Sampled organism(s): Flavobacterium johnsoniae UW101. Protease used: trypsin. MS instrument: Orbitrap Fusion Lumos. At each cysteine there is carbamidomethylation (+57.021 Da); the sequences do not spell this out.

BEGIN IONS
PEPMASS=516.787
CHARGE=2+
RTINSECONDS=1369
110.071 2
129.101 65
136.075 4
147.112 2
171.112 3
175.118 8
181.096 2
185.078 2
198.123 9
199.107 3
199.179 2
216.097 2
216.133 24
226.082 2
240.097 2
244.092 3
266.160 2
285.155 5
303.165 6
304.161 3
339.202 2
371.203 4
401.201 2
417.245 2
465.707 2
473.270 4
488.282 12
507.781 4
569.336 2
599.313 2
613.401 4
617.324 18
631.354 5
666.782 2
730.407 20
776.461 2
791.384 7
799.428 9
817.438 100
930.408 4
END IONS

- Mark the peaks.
  817.44 -> y7 | 216.13 -> b2 | 730.41 -> y6 | 617.32 -> y5 | 488.28 -> y4 | 799.43 -> y7-18 | 198.12 -> b2-18 | 175.12 -> y1 | 303.17 -> b3 | 285.16 -> b3-18 | 507.78 -> prec-18^2+ | 473.27 -> y8^2+ | 199.11 -> b2-17 | 304.16 -> y2 | 417.25 -> y3 | 401.20 -> internal-SLEA

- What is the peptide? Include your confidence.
  * SKSLEAIER	firm, 99%